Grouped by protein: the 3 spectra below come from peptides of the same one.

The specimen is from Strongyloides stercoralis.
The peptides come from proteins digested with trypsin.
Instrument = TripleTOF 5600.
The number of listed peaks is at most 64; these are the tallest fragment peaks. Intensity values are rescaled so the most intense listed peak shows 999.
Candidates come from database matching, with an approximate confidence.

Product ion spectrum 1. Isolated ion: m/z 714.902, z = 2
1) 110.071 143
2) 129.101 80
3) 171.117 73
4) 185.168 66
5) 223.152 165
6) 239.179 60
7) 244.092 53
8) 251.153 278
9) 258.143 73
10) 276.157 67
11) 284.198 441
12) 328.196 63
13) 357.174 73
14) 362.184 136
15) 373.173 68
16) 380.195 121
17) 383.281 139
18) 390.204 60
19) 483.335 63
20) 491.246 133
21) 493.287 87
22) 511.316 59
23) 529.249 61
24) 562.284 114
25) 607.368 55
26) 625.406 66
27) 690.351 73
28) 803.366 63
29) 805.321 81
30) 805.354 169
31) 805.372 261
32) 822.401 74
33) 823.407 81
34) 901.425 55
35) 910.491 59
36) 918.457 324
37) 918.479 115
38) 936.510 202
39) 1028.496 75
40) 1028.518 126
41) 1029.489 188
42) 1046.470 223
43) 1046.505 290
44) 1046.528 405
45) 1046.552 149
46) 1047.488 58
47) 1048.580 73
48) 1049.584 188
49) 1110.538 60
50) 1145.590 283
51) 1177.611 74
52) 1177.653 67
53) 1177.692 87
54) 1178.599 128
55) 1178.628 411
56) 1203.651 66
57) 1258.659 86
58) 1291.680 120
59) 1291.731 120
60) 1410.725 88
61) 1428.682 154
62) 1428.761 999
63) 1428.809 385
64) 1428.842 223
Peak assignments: 284.198 b3, 918.457 y8, 1046.505 y9, 1145.590 y10, 805.372 y7, 1029.489 y9-NH3, 491.246 y4, 562.284 y5, 1258.659 y11, 1028.496 y9-H2O, 690.351 y6, 258.143 y2-H2O, 373.173 y3-NH3, 276.157 y2, 483.335 a5, 390.204 y3, 511.316 b5, 901.425 y8-NH3
Rank 1: GILVQIDQATNEK, 0.90

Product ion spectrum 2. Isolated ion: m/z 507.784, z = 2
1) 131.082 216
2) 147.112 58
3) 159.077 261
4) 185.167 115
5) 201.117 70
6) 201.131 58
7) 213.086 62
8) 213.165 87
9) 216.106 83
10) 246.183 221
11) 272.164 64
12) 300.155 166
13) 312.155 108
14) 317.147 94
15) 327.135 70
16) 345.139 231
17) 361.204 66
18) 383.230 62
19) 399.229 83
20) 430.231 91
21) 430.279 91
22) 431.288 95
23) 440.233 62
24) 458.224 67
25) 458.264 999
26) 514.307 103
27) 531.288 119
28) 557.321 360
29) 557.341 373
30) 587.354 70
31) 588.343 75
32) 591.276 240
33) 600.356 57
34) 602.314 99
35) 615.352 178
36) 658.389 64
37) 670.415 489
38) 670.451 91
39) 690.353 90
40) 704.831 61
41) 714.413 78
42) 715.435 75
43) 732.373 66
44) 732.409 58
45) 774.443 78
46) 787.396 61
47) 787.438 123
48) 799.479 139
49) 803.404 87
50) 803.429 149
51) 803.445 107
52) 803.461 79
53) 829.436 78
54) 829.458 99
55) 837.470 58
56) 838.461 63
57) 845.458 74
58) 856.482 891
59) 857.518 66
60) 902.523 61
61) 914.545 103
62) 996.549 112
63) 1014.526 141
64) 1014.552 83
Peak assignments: 458.264 y4, 856.482 y8, 670.415 y6, 557.321 y5, 159.077 b2, 345.139 b4, 246.183 y2, 131.082 a2, 300.155 GEI internal, 312.155 VPD internal, 317.147 a4, 430.231 a5, 1014.552 parent, 327.135 b4-H2O, 458.224 b5, 361.204 y3, 838.461 y8-H2O, 213.086 PD internal, 147.112 y1
Rank 1: SAGEIVPDVK, 0.99

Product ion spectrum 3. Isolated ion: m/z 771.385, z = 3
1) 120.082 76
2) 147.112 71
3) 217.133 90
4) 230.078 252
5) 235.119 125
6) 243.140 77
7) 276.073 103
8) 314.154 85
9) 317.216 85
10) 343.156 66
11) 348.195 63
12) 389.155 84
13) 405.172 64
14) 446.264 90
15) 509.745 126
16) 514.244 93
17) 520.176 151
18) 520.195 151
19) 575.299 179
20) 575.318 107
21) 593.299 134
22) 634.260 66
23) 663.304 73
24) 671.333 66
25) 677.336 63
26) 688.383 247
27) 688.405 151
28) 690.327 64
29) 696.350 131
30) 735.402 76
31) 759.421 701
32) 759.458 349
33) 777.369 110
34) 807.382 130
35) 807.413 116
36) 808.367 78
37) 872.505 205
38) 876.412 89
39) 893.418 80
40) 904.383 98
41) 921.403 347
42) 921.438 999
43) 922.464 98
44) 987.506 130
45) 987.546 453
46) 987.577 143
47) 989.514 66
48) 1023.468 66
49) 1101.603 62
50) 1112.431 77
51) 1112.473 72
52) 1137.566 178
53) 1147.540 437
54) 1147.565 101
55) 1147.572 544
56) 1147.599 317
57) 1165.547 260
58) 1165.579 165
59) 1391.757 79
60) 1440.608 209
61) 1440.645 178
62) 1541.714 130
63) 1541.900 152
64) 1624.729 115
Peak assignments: 921.438 b8, 759.421 y7, 987.546 y9, 1147.540 b10-H2O, 1165.547 b10, 230.078 b2, 688.383 y6, 1440.608 b12, 872.505 y8, 575.299 y5, 696.350 y12++, 807.382 b7, 509.745 b9++, 235.119 PH internal, 1624.729 b14, 1147.565 y10, 904.383 b8-NH3, 446.264 y4, 317.216 y3, 120.082 imm F, 663.304 b11++, 147.112 y1
Rank 1: DNVPHIMNPFC[Carbamidomethyl]DIALEEAVK, 0.90

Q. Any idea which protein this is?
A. Electron transfer flavoprotein subunit beta (A0A0K0E0Z0).

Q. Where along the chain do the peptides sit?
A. DNVPHIMNPFCDIALEEAVK (29-48), GILVQIDQATNEK (83-95), SAGEIVPDVK (231-240).

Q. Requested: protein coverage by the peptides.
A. 43 of 253 residues (17%).